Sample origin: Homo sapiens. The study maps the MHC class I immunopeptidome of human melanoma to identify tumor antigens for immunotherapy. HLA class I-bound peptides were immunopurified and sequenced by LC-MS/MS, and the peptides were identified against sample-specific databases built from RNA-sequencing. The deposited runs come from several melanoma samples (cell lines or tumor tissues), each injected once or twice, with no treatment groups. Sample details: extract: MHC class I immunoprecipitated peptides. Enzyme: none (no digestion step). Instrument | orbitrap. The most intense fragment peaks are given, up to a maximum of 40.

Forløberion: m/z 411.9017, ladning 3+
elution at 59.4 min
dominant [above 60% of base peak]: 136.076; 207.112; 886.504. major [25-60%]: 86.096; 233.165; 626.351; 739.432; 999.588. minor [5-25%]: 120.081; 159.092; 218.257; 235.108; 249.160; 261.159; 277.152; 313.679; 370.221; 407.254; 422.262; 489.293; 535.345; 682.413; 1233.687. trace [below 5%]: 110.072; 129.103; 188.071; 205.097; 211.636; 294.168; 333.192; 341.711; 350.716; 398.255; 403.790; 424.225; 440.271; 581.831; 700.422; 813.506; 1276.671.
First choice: AYIFIHRKW [near certain]
Mods: none
Molecular formula: C62H88N16O11
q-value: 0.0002
Protein match: Lysocardiolipin acyltransferase 1 (LCLAT1, Q6UWP7)
Location: 167-175
Residues whose order the peaks leave open: none
Assigned peaks: imm. L/I at 86.096 | imm. H at 110.072 | imm. F at 120.081 | imm. Y at 136.076 | imm. W at 159.092 | y1+ at 205.097 | a2+ at 207.112 | internal-IF-CO at 233.165 | b2+ at 235.108 | internal-YI-CO at 249.160 | internal-IF at 261.159 | internal-YI at 277.152 | internal-HR at 294.168 | y4++ at 313.679 | y2+ at 333.192 | y5++ at 370.221 | internal-HRK at 422.262 | internal-YIF at 424.225 | y3+ at 489.293 | internal-IHRK at 535.345 | y8++ at 581.831 | y4+ at 626.351 | y5+ at 739.432 | y6+ at 886.504 | y7+ at 999.588 | precursor+ at 1233.687